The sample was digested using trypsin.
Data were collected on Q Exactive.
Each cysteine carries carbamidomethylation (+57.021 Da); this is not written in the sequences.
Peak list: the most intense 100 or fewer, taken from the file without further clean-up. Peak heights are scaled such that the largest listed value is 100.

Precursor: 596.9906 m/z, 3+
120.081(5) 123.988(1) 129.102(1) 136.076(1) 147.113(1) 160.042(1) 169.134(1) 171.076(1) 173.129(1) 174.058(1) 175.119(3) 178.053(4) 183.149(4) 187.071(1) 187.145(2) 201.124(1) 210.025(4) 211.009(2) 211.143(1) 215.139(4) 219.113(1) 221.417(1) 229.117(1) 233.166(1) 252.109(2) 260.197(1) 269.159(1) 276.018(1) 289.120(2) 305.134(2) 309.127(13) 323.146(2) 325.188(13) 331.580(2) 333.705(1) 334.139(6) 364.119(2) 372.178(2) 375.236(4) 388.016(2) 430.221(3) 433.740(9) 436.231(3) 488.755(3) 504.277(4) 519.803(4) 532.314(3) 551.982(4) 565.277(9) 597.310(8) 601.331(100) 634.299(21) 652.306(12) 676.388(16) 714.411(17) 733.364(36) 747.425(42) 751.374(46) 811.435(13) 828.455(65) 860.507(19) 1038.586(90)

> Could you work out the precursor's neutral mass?
1787.950 Da, found by subtracting 1.00728 from the m/z and multiplying the difference by 3.

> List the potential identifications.
HNALESVPLNLPESLR (almost certain, 99%)

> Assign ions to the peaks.
mz,ion
173.129,int. SL-CO
175.119,y(1)
183.149,int. PL-CO
201.124,int. SL
211.143,int. PL
252.109,b(2)
305.134,b(3)-H2O
323.146,b(3)
325.188,int. PLN
375.236,y(3)
436.231,b(4)
504.277,y(4)
519.803,y(9)++
565.277,b(5)
601.331,y(5)
634.299,b(6)-H2O
652.306,b(6)
714.411,y(6)
733.364,b(7)-H2O
751.374,b(7)
811.435,y(7)-NH3
828.455,y(7)
1038.586,y(9)

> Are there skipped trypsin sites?
No.

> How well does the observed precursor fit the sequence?
The m/z should be 596.9916 in theory, so the error is -1.7 ppm.

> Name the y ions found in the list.
y1, y3, y4, y5, y6, y7 and y9.

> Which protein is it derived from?
Mimecan (OGN, P20774), residues 222 to 237.